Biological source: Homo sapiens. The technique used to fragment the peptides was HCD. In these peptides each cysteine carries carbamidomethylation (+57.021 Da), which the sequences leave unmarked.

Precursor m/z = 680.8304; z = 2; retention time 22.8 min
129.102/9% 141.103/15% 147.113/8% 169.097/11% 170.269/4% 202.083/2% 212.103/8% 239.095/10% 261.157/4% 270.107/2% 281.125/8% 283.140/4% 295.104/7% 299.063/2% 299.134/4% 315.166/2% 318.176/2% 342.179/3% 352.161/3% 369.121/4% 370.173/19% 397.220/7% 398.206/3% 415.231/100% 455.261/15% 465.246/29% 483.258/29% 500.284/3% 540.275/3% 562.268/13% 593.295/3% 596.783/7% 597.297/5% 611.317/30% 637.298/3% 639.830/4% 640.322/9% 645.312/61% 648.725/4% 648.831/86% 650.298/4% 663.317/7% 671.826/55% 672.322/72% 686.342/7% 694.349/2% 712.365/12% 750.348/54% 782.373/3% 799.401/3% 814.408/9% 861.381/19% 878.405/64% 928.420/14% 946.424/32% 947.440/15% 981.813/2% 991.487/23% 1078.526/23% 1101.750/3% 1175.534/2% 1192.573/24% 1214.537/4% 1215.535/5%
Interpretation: APNSLQTSM(ox)PGNK
Est. probability: 99%
Calculated monoisotopic mass: 1359.6453 Da; Error: +0.7 ppm; Explained intensity: 90%; Cleavages seen: 12 of 12; Organism: Homo sapiens; Observed mass: 1359.646 Da; Stretches of unproven order: none
Annotation:
- 147.113: y1+
- 261.157: y2+
- 318.176: y3+
- 415.231: y4+
- 562.268: y5+
- 750.348: y7+
- 878.405: y8+
- 991.487: y9+
- 1078.526: y10+
- 1192.573: y11+
- 596.783: y11++
- 645.312: y12++
- 169.097: b2+
- 283.140: b3+
- 370.173: b4+
- 483.258: b5+
- 611.317: b6+
- 712.365: b7+
- 799.401: b8+
- 946.424: b9+
- 1214.537: b12+
- 129.102: y1-H2O+
- 397.220: y4-H2O+
- 398.206: y4-NH3+
- 814.408: y8-CH4SO+
- 861.381: y8-NH3+
- 1175.534: y11-NH3+
- 352.161: b4-H2O+
- 465.246: b5-H2O+
- 694.349: b7-H2O+
- 782.373: b8-NH3+
- 928.420: b9-H2O+
- 141.103: a2+
- 342.179: a4+
- 455.261: a5+
- 648.831: prec-CH4SO++
- 671.826: prec-H2O++
- 672.322: prec-NH3++
- 202.083: NS internal
- 212.103: PN internal
- 281.125: PNS-H2O internal
- 299.134: PNS internal
- 315.166: NSL internal
- 540.275: PNSLQ internal
- 1215.535: b12+ isotope